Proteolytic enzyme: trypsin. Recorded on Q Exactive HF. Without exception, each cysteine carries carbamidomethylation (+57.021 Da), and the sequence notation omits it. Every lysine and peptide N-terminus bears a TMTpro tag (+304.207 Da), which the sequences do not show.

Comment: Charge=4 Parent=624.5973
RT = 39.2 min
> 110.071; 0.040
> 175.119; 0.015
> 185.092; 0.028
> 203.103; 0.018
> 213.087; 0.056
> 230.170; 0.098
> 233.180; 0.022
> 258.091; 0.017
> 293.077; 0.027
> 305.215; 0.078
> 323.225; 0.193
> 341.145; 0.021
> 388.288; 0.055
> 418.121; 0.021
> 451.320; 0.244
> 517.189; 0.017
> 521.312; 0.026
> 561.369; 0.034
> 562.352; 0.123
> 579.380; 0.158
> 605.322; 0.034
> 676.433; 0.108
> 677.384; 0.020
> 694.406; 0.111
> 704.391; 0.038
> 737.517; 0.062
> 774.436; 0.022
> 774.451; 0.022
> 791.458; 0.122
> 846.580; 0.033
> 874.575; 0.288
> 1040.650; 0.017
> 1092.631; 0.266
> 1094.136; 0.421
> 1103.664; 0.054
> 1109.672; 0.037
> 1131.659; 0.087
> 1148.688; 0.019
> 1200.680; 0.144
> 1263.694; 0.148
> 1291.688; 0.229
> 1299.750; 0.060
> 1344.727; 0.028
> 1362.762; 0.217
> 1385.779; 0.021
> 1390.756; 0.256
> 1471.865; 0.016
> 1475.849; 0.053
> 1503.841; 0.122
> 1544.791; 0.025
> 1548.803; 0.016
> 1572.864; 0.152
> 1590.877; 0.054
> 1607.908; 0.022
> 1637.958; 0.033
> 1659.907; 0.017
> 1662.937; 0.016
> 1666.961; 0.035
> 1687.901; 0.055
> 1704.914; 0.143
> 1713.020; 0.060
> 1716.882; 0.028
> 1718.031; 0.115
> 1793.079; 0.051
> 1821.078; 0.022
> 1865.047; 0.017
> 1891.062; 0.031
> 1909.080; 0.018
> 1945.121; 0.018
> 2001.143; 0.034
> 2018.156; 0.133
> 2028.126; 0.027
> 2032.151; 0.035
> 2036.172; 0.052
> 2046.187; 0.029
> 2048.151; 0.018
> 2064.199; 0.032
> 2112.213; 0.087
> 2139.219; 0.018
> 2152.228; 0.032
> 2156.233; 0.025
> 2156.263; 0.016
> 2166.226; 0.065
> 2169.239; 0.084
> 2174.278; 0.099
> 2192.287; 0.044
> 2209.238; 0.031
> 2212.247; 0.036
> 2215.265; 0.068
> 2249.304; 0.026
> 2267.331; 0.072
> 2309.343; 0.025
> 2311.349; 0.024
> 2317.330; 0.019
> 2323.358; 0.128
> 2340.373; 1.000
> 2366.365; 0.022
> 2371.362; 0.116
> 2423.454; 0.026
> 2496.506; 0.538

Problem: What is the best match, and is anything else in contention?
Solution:
- KHPCCVLSNPDQK (confidence 99%)

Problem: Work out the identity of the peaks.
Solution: H immonium 110.071, cleaved tag 305.215, int. PDQ 341.145, int. PCC 418.121, y1+ 451.320, int. PCCV 517.189, y2-H2O+ 561.369, y2-NH3+ 562.352, y2+ 579.380, y3-NH3+ 677.384, y3+ 694.406, b1+ 737.517, y4-NH3+ 774.436, y4+ 791.458, a2+ 846.580, b2+ 874.575, a4+ 1103.664, b4+ 1131.659, a5+ 1263.694, b5+ 1291.688, a6+ 1362.762, b6+ 1390.756, a7+ 1475.849, b7+ 1503.841, b8-H2O+ 1572.864, b8+ 1590.877, b9-NH3+ 1687.901, b9+ 1704.914

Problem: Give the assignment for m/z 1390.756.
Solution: The ion b6+ accounts for m/z 1390.756: the first 6 residues (KHPCCV), charge 1+.

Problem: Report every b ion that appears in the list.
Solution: b1, b2, b4, b5, b6, b7, b8 and b9.

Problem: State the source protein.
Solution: Nuclear factor 1 (Nfib, A0ABK0M4W7), residues 100 to 112.

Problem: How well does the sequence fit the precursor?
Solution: theoretical_mz=624.5974; error=-0.2 ppm.